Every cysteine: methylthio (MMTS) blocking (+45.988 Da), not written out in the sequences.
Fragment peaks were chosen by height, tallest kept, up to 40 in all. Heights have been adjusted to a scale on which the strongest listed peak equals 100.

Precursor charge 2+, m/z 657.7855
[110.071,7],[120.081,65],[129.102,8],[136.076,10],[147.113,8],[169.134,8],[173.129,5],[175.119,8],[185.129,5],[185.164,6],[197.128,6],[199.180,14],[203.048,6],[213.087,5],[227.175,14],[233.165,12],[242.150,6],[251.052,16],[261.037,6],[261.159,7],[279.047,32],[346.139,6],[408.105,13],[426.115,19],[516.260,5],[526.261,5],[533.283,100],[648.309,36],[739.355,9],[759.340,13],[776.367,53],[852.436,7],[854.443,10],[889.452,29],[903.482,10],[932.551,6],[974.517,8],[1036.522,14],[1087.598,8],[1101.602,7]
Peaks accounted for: 120.081 -> F immonium, 175.119 -> y_1, 213.087 -> int(DP), 233.165 -> int(FL-CO), 242.150 -> int(LQ), 251.052 -> a_2, 261.037 -> b_2-H2O, 261.159 -> int(FL), 279.047 -> b_2, 408.105 -> b_3-H2O, 426.115 -> b_3, 516.260 -> y_4-NH3, 533.283 -> y_4, 648.309 -> y_5, 759.340 -> y_6-NH3, 776.367 -> y_6, 889.452 -> y_7, 1036.522 -> y_8
Possible identities:
* ECFLQDPFNR (99%)
Elemental formula: C57H83N15O17S2; Intensity explained: 72%; Bonds covered: 6 of 9; Taxon: Rattus norvegicus; Precursor neutral mass: 1313.556 Da

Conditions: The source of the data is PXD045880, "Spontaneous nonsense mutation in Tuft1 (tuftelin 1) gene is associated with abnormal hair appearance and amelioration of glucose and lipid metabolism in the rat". Sample origin: Rattus norvegicus. Sample conditions: strain: BXH6 recombinant inbred; material: liver; genotype: Tuft1 nonsense mutant. The digestion used trypsin. Instrument: Orbitrap Exploris 480 (fragmentation by HCD).